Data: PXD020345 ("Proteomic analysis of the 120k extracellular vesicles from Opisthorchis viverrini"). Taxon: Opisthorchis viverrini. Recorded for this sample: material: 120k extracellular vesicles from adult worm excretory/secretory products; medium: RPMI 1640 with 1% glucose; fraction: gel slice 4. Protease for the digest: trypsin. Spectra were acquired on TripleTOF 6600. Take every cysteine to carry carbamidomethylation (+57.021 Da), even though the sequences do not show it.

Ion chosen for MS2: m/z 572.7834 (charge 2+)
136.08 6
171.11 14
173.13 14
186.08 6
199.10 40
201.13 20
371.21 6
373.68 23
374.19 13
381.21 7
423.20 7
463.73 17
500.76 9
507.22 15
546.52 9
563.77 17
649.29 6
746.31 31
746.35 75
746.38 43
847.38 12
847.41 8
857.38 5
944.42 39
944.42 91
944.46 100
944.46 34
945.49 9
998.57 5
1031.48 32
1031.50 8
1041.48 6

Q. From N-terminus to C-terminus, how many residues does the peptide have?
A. 11 residues long.

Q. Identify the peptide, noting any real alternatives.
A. ISPTPCPASSK - very high, 99%

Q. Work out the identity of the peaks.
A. 173.13 -> a2, 201.13 -> b2, 373.68 -> y7++, 381.21 -> b4-H2O, 463.73 -> y9-H2O++, 563.77 -> precursor-H2O++, 649.29 -> y6, 746.35 -> y7, 847.41 -> y8, 944.46 -> y9, 1031.48 -> y10